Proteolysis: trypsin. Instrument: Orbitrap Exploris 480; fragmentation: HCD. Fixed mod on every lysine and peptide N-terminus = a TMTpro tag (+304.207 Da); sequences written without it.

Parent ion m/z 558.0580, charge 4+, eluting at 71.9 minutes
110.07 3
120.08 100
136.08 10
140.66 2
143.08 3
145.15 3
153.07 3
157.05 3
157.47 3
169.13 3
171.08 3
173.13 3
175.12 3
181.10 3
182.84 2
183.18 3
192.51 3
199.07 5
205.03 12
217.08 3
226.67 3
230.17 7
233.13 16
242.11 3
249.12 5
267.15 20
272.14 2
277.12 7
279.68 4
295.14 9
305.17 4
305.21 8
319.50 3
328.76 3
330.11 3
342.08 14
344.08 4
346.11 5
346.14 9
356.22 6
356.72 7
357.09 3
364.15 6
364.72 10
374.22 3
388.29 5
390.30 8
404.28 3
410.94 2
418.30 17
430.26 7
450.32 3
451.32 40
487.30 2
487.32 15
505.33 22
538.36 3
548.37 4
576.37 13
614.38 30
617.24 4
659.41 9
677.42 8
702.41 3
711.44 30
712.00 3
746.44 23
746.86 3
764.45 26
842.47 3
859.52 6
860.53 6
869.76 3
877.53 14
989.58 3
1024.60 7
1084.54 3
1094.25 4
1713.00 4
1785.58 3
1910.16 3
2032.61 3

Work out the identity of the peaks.
451.32,y1+ +K
614.38,y2+ +Y
711.44,y3+ +P
356.22,y3++
418.30,b1+ +I
505.33,b2+ +S
576.37,b3+ +A
677.42,b4+ +T
764.45,b5+ +S
877.53,b6+ +I
1024.60,b7+ +F
487.32,b2-H2O+
659.41,b4-H2O+
746.44,b5-H2O+
859.52,b6-H2O+
390.30,a1+
548.37,a3+
199.07,internal ES-H2O
217.08,internal ES
249.12,internal FE-CO
267.15,internal FF-CO
277.12,internal FE
295.14,internal FF
346.14,internal FES-H2O
364.15,internal FES
120.08,imm F
136.08,imm Y
305.21,whole tag
860.53,b6-H2O+ iso1

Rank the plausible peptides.
1) ISATSIFFESMPYK 0.99

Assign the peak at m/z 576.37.
Peak at m/z 576.37, assigned b3+: the first 3 residues (ISA), charge 1+.

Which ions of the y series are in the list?
y1, y2 and y3.

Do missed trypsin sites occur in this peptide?
Missed cleavages: none.

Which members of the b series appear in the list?
b1, b2, b3, b4, b5, b6 and b7.